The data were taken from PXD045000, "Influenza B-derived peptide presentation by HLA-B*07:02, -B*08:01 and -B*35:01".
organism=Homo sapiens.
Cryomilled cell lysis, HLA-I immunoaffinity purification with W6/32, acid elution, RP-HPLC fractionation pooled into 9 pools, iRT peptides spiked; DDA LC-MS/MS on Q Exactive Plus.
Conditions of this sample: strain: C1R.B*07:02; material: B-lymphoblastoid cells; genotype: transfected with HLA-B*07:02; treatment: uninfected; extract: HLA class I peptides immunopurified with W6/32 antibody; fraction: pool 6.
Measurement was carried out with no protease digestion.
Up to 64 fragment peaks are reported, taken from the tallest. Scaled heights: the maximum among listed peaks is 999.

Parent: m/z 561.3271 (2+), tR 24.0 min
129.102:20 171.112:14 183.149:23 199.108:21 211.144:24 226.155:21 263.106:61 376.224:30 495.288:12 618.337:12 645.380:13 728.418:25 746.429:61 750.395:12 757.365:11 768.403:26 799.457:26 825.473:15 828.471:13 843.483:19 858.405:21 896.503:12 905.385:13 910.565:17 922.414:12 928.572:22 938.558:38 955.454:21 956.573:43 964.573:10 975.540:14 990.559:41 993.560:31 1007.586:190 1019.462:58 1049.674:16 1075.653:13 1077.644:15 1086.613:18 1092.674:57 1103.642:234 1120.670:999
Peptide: KPKPGHTPIF [firm]
Modified residues: none; Formula: C54H84N14O12; Mass error: +0.3 ppm; Explained intensity: 16%; Bonds covered: 7 of 9; Protein: Nuclear factor of activated T-cells, cytoplasmic 3 (NFATC3, Q12968); Location: 403-412
Annotation: b2 at 226.155; y3 at 376.224; b6 at 645.380; b7-H2O at 728.418; b7 at 746.429; y7-H2O at 750.395; y7 at 768.403; b8-H2O at 825.473; b8 at 843.483; y8 at 896.503; a9 at 928.572; b9-H2O at 938.558; b9 at 956.573; y9-H2O at 975.540; y9 at 993.560